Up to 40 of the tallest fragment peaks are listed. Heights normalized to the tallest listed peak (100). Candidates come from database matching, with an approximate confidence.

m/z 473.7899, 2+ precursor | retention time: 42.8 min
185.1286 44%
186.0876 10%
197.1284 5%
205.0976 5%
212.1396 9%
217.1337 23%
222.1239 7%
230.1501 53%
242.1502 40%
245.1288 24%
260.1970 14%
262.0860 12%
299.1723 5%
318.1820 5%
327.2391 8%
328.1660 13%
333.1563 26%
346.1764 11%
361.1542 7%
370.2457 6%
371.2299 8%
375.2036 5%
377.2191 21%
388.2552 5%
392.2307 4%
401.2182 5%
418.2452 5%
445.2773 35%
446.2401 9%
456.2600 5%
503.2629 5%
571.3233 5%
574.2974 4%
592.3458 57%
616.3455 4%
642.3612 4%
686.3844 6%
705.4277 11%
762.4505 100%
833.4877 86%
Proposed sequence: IAGLFGQLK (prob. 99%)
Modifications: none; Formula: C45H75N11O11; Theoretical neutral mass: 945.5648 Da; Precursor error: +0.5 ppm; Matched intensity: 66%; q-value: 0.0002; Protein match: Phenylalanine--tRNA ligase alpha subunit (pheS, Q8KAM6); Species: Chlorobaculum tepidum
Peak labels: 185.13 b2 | 186.09 internal GQ | 205.10 internal FG | 242.15 b3 | 260.20 y2 | 299.17 internal GQL | 318.18 internal GLF | 333.16 internal FGQ | 370.25 y3-H2O | 371.23 y3-NH3 | 375.20 internal GLFG | 388.26 y3 | 445.28 y4 | 446.24 internal LFGQ | 592.35 y5 | 705.43 y6 | 762.45 y7 | 833.49 y8

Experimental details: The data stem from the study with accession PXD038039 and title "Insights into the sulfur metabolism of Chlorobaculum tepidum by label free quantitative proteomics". Origin (species): Chlorobaculum tepidum TLS. Experimental condition: material: extracellular sulfur globules; time: 40 hours post incubation. Digestion enzyme: trypsin. Fragmentation: HCD.